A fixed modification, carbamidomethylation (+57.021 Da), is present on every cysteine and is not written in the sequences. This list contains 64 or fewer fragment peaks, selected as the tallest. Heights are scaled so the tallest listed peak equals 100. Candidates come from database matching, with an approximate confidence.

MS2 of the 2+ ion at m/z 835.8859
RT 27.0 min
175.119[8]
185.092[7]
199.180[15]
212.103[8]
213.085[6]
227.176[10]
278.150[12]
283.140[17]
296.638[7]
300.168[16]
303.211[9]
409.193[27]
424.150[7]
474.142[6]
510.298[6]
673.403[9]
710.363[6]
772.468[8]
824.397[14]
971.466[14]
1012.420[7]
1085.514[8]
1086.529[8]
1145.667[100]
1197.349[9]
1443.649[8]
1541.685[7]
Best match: QTNNQNFNSTIMMK
How sure: 0.90
Modifications: none
Chemical formula: C68H111N21O24S2
Theoretical neutral mass: 1669.7552 Da
Neutral mass: 1669.757 Da
Residues the ladder does not order: Q1-Q5, S9-I11, M13-K14
Ion assignments:
m/z 409.193: y3
m/z 971.466: y8
m/z 824.397: y7
m/z 278.150: y2
m/z 212.103: b2-H2O
m/z 1085.514: y9
m/z 710.363: y6
m/z 213.085: b2-NH3

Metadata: Recorded for this sample: organism: Plasmodium falciparum. Digestion of the proteins employed trypsin. Spectra were acquired by HCD fragmentation.